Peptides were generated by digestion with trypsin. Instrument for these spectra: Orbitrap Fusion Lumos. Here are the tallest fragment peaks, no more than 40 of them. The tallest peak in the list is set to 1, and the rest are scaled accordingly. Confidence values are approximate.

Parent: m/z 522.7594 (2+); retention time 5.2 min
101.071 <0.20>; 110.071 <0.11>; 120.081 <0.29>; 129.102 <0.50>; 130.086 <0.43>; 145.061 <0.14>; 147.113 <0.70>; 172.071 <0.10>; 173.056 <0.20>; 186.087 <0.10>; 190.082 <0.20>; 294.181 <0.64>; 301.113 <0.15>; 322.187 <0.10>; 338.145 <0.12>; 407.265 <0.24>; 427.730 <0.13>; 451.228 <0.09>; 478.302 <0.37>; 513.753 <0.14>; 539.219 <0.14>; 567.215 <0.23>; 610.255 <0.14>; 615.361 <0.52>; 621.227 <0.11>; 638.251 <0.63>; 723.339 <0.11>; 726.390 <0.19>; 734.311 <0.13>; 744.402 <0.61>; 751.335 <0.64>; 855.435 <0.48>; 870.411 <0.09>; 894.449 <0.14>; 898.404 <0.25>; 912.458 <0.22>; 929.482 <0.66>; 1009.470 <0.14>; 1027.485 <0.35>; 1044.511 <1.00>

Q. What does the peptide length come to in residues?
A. Residue count: 9.

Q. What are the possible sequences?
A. DGQEHALFK - near certain

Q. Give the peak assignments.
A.
101.07 imm Q
110.07 imm H
120.08 imm F
129.10 y1-H2O
130.09 y1-NH3
145.06 a2
147.11 y1
173.06 b2
186.09 int(GQ)
294.18 y2
301.11 b3
322.19 int(HAL)
338.15 int(EHA)
407.27 y3
427.73 y7-H2O^2
451.23 int(EHAL)
478.30 y4
513.75 prec-H2O^2
539.22 a5
567.22 b5
610.26 a6
615.36 y5
621.23 b6-NH3
638.25 b6
723.34 a7
726.39 y6-H2O
734.31 b7-NH3
744.40 y6
751.34 b7
855.44 y7-NH3
870.41 a8
898.40 b8
912.46 y8-NH3
929.48 y8
1044.51 prec

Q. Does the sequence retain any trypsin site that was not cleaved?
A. No missed cleavages.

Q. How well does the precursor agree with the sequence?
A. Calc. m/z 522.7591, error +0.6 ppm.

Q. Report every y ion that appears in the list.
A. y1, y2, y3, y4, y5, y6 and y8.

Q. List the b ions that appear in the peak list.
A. b2, b3, b5, b6, b7 and b8.